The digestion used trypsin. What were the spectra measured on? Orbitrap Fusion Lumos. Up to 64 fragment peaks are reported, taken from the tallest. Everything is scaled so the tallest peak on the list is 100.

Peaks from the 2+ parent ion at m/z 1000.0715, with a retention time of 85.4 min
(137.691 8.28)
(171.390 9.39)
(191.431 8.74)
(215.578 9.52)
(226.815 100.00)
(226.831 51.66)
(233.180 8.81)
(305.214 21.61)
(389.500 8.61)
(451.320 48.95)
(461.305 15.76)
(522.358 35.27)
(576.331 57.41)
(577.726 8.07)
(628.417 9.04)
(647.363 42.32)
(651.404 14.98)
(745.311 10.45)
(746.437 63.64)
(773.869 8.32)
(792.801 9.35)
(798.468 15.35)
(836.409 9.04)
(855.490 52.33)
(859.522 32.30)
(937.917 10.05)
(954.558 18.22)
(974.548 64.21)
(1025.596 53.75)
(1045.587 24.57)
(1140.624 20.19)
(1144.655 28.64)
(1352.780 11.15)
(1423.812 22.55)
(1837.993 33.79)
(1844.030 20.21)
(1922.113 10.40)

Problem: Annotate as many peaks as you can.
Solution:
451.320 y1
522.358 y2
651.404 y3
798.468 y4
855.490 y5
954.558 y6
1025.596 y7
1140.624 y8
1352.780 y10
1423.812 y11
461.305 b2
576.331 b3
647.363 b4
746.437 b5
859.522 b6
974.548 b7
1045.587 b8
1144.655 b9
305.214 whole tag

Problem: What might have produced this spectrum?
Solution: (tmtpro)-GVDAVIDAVGFEAK(tmtpro) (0.99)

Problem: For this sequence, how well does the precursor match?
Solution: The m/z should be 1000.0714 in theory, so the error is +0.1 ppm.

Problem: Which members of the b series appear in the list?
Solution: b2, b3, b4, b5, b6, b7, b8 and b9.

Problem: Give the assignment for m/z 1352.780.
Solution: mz=1352.780; ion=y10; description=the last 10 residues (VIDAVGFEAK), charge 1+